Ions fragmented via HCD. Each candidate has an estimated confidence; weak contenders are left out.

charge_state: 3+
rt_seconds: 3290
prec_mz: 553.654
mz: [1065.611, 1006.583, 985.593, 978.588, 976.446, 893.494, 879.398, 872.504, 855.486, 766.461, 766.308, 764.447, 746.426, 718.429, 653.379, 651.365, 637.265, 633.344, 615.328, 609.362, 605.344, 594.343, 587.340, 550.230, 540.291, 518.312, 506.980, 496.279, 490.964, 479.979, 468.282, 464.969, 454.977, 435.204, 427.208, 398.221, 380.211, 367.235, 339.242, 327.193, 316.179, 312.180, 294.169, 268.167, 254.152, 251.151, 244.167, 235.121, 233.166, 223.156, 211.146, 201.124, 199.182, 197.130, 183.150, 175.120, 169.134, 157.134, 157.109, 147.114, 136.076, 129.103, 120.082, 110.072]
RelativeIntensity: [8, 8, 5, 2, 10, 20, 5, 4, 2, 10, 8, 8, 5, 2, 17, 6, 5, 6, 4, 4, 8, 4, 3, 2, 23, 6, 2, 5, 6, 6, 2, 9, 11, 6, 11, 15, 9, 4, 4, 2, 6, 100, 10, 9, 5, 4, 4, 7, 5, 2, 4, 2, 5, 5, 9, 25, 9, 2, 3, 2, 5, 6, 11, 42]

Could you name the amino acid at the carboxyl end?
It is arginine (R).

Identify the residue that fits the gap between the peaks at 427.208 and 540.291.
Gap of 113.083 observed, consistent with residue mass 113.084 for leucine or isoleucine (L/I).

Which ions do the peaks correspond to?
175.120 y1 +R; 312.180 y2 +H; 427.208 y3 +D; 540.291 y4 +L; 653.379 y5 +L; 327.193 y5(2+); 766.461 y6 +L; 1065.611 y9 +GLE; 398.221 b3 +FLH; 594.343 b5 +PV; 651.365 b6 +G; 764.447 b7 +L; 893.494 b8 +E; 1006.583 b9 +L; 157.109 y1-18; 294.169 y2-18; 380.211 b3-18; 233.166 a2; 978.588 a9; 169.134 internal PV-28; 197.130 internal PV; 223.156 internal LH-28; 235.121 internal HP; 251.151 internal LH; 254.152 internal PVG; 367.235 internal PVGL; 496.279 internal PVGLE; 609.362 internal PVGLEL; 110.072 H immonium; 120.082 F immonium

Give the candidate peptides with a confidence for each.
FLHPVGLELLLDHR - very strong